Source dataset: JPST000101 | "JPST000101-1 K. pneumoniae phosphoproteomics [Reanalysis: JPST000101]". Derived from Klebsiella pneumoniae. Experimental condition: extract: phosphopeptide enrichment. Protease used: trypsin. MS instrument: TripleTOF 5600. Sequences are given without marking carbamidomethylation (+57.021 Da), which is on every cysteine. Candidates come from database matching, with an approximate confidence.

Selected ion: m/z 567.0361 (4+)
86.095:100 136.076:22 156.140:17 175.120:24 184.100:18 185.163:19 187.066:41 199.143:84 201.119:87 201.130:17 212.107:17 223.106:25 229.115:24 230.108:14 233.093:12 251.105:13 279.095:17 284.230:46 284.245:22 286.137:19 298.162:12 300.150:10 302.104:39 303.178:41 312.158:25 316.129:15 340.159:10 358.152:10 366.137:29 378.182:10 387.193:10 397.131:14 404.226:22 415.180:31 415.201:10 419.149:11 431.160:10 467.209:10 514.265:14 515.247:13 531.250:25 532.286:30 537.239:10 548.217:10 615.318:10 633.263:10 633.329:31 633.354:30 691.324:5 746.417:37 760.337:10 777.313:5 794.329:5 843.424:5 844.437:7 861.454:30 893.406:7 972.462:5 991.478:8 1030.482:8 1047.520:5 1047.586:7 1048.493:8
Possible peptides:
* DIESYDAVLVLGEDITQTGAR (confidence 99%)
Mods: none
Formula: C97H157N25O37
Error: -0.8 ppm
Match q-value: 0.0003
Order not shown by the fragments: D1-I2, E3-A7, L9-L11, G12-E13, G19-A20
Peak identities: immonium L/I = 86.095, immonium Y = 136.076, y1 = 175.120, b2 = 229.115, y3 = 303.178, y4-17 = 387.193, y4 = 404.226, y5-18 = 514.265, y10-18(2+) = 515.247, y5 = 532.286, y6-18 = 615.318, y6 = 633.329, y7 = 746.417, b7 = 794.329, y8-18 = 843.424, y8 = 861.454, b8 = 893.406, y9-18 = 972.462, y10-17 = 1030.482, y10 = 1047.520